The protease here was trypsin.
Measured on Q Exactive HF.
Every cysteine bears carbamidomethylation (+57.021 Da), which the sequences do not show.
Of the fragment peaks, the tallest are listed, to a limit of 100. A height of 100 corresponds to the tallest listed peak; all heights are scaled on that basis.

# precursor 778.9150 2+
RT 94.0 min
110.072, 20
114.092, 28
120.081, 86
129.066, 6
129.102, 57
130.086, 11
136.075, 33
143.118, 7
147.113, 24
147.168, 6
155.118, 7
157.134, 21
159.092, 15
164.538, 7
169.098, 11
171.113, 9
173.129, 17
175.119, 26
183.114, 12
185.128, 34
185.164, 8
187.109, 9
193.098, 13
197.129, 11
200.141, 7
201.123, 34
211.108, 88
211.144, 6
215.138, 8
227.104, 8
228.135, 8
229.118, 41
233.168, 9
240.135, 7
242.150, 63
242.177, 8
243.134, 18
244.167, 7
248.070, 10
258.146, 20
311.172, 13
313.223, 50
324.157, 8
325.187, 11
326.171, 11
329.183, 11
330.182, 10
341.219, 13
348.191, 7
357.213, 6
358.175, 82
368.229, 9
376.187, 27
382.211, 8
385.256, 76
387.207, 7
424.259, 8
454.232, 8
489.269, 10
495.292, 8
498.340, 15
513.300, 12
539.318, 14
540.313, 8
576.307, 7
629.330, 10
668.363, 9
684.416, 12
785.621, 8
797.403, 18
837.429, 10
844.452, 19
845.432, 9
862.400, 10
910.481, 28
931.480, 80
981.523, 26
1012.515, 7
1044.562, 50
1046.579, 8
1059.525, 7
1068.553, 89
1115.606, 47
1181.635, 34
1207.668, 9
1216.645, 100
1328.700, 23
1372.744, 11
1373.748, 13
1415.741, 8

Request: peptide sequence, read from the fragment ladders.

The precursor ion at m/z 778.9150 carries charge 2+, so its neutral mass is 1555.815 Da.

The y ladder begins at 19.018 (water plus a proton) and is read from the C-terminus:
y1 147.113: +128.095 = K
y 539.318: +392.205 = a stretch of undetermined residues
y 668.363: +129.045 = E
y 797.403: +129.040 = E
y 910.481: +113.078 = L/I
y 981.523: +71.042 = A
y 1068.553: +87.030 = S
y 1181.635: +113.082 = L/I
y 1328.700: +147.065 = F
y 1415.741: +87.041 = S
Difference between MH+ and the last y ion: 141.08 = V with the terminal +42.01

b ladder (N-terminus first), start = proton (1.007):
b2 229.118: +228.111 = a gap that may be D + L/I, or E + V, or M + P (this step gives no order)
b3 376.187: +147.069 = F
b4 489.269: +113.082 = L/I
b5 576.307: +87.038 = S

Sequence with mass gaps: [Acetyl]-VSFLSALEE(392.205 Da)K. Any L could be I.

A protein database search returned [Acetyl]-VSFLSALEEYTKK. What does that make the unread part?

392.205 = YTK (calculated 392.206)
The peptide's calculated mass is 1555.813 Da.

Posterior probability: 85%
Annotated peaks:
| m/z | ion |
|---|---|
| 1068.553 | y9+ |
| 211.108 | b2-H2O+ |
| 120.081 | Imm-F |
| 358.175 | b3-H2O+ |
| 129.102 | y1-H2O+ |
| 229.118 | b2+ |
| 1181.635 | y10+ |
| 201.123 | a2+ |
| 136.075 | Imm-Y |
| 910.481 | y7+ |
| 114.092 | a1+ |
| 376.187 | b3+ |
| 981.523 | y8+ |
| 147.113 | y1+ |
| 1328.700 | y11+ |
| 797.403 | y6+ |
| 539.318 | y4+ |
| 130.086 | y1-NH3+ |
| 489.269 | b4+ |
| 629.330 | b6-H2O+ |
| 668.363 | y5+ |
| 1415.741 | y12+ |
| 348.191 | a3+ |
| 576.307 | b5+ |